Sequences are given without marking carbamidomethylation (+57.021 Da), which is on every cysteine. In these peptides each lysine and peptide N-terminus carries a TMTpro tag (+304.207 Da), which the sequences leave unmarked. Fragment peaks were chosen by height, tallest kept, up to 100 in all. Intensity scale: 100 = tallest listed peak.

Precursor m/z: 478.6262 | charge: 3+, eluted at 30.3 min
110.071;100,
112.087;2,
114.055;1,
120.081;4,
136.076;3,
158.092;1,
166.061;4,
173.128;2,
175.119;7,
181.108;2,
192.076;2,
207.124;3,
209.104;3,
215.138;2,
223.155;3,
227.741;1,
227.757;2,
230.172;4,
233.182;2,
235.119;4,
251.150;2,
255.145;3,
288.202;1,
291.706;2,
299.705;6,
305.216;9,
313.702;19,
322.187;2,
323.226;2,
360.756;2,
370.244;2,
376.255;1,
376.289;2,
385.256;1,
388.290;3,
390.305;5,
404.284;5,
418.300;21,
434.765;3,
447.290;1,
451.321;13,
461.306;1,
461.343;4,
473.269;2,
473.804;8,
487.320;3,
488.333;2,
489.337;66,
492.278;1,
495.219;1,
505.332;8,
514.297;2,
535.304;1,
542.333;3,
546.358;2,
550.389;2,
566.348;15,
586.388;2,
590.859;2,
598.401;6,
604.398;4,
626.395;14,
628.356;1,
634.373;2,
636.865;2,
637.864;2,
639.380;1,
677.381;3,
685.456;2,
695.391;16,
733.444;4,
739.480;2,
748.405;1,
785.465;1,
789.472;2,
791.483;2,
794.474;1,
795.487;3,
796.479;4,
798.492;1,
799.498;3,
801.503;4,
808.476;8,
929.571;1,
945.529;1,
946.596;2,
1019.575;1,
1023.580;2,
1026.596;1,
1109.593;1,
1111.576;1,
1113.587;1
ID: LAHLEDK [0.99]
PTMs: only the fixed ones; Calculated mass: 1432.8535 Da; Precursor mass error: +2.3 ppm; Explained intensity: 67%; Backbone bonds with an ion: 6 of 6; Observed mass: 1432.857 Da
Peak assignments: 110.071: H immonium | 181.108: int AH-CO | 209.104: int AH | 223.155: int HL-CO | 251.150: int HL | 305.216: intact tag | 313.702: b3²⁺ | 322.187: int AHL | 370.244: b4²⁺ | 390.305: a1 | 418.300: b1 | 434.765: b5²⁺ | 451.321: y1 | 461.343: a2 | 473.269: y5²⁺ | 489.337: b2 | 492.278: b6²⁺ | 495.219: int HLED | 566.348: y2 | 598.401: a3 | 626.395: b3 | 677.381: y3-H2O | 695.391: y3 | 739.480: b4 | 808.476: y4 | 945.529: y5

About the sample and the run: This one is from Homo sapiens. Sample conditions: material: cells. The sample was digested using trypsin. Fragmentation technique: HCD.